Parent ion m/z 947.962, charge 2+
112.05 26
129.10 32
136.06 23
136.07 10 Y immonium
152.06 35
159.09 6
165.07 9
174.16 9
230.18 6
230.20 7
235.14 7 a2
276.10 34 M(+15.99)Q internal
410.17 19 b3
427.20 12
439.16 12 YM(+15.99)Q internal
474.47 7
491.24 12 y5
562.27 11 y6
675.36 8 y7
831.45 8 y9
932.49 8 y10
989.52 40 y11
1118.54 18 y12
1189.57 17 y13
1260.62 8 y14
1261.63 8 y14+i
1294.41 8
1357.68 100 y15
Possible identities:
1. VYM(+15.99)QPAAEGTGVIAGGAMR	almost certain, 99%
Modifications: oxidation on M3; Formula: C80H131N23O26S2; Backbone bonds with an ion: 11 of 18; Observed mass: 1893.909 Da

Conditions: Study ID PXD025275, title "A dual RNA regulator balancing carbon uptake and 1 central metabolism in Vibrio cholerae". Taxonomy: Vibrio cholerae O1 biovar El Tor str. N16961. Sample conditions: material: cell lysate immunoprecipitate; genotype: wild type with empty vector control; treatment: anti-FLAG pull-down; medium: LB; time: mid-log phase. Cleaved with trypsin. Spectra from Q Exactive Plus, fragmentation method HCD.